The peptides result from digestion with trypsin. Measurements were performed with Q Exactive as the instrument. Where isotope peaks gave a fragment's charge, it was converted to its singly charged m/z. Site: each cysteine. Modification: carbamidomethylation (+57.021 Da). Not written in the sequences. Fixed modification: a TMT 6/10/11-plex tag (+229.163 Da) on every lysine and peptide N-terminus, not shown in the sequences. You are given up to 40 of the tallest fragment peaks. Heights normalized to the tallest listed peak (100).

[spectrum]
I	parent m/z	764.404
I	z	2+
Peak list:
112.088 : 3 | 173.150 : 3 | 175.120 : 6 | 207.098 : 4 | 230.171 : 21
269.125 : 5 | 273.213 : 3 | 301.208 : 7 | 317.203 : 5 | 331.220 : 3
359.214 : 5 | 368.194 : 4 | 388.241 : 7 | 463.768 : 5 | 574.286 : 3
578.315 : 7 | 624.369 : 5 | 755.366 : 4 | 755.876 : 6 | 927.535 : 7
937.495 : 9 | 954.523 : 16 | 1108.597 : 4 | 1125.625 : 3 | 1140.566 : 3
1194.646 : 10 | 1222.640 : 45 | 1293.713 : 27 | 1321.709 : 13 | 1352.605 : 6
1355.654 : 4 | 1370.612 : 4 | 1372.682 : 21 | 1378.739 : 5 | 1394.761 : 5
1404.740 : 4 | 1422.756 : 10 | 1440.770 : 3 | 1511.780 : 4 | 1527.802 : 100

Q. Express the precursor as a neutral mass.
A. Evaluating 2 × (m/z − 1.00728) gives 1526.793 Da.

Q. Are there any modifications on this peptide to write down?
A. Negative.

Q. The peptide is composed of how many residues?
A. Length: 13 residues.

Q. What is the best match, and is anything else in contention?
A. SAPRPSEPGNVTS
Reliability: firm
Also possible: none found

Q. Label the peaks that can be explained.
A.
immonium R-NH3	112.088
y2	207.098
whole tag	230.171
PGN internal	269.125
b1	317.203
PGNV internal	368.194
b2	388.241
y6	574.286
b4-NH3	624.369
b7-NH3	937.495
b7	954.523
b9	1108.597
y11	1140.566
a10	1194.646
b10	1222.640
a11	1293.713
b11	1321.709
a12	1394.761
b12-H2O	1404.740
b12	1422.756
precursor	1527.802

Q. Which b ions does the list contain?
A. b1, b2, b7, b9, b10, b11 and b12.

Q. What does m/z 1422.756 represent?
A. The signal at m/z 1422.756 is annotated b12: the first 12 residues (SAPRPSEPGNVT), charge 1+.

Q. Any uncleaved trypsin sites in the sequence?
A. Count: 0.

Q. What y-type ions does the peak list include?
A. y2, y6 and y11.